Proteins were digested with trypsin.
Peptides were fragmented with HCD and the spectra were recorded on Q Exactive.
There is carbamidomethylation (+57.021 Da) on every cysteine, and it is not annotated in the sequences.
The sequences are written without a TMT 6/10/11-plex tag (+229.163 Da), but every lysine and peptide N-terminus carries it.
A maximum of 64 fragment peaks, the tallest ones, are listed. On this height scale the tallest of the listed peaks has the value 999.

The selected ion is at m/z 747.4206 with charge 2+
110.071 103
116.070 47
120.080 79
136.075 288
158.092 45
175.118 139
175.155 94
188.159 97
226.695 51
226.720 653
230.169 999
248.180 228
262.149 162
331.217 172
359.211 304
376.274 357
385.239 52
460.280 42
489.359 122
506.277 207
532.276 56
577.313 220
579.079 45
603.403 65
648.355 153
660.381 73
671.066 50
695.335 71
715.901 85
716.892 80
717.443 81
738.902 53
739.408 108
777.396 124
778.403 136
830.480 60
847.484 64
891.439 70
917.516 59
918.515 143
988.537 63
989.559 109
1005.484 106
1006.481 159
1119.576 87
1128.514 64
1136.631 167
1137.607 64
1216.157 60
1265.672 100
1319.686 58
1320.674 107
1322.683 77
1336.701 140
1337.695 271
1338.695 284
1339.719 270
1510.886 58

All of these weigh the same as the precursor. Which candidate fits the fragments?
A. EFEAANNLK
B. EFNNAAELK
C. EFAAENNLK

Final answer: C, EFAAENNLK.

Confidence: 99%
Fragment ions:
m/z 120.080: immonium F
m/z 230.169: cleaved tag
m/z 331.217: a1
m/z 359.211: b1
m/z 376.274: y1
m/z 489.359: y2
m/z 506.277: b2
m/z 577.313: b3
m/z 603.403: y3
m/z 648.355: b4
m/z 717.443: y4
m/z 738.902: precursor-17(2+)
m/z 777.396: b5
m/z 891.439: b6
m/z 917.516: y6
m/z 1005.484: b7